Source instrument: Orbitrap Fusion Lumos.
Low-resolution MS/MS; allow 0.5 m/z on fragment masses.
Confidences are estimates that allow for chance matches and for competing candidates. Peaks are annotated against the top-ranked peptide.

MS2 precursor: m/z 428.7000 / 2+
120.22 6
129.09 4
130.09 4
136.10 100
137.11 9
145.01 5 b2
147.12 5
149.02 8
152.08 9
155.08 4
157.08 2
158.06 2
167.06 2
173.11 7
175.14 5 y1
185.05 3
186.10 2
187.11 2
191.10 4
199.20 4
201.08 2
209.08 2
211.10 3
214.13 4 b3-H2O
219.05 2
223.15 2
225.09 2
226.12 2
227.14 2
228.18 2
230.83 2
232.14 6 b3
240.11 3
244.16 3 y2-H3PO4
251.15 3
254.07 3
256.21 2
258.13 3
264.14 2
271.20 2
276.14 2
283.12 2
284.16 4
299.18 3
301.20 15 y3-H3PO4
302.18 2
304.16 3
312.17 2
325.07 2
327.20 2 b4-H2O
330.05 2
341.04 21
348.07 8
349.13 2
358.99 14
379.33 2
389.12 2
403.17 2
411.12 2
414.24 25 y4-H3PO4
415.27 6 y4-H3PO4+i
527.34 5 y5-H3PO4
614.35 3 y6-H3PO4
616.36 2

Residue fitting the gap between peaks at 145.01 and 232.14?
They sit 87.13 apart, and that matches serine (S) (residue mass 87.03).

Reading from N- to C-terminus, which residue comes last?
Arginine, symbol R.

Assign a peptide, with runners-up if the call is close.
SGSIIGS[Phospho]R
Confidence in the match: 0.98

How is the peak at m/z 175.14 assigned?
That's y1 at m/z 175.14, in other words the last residue (R), charge 1+.

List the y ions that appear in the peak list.
y1.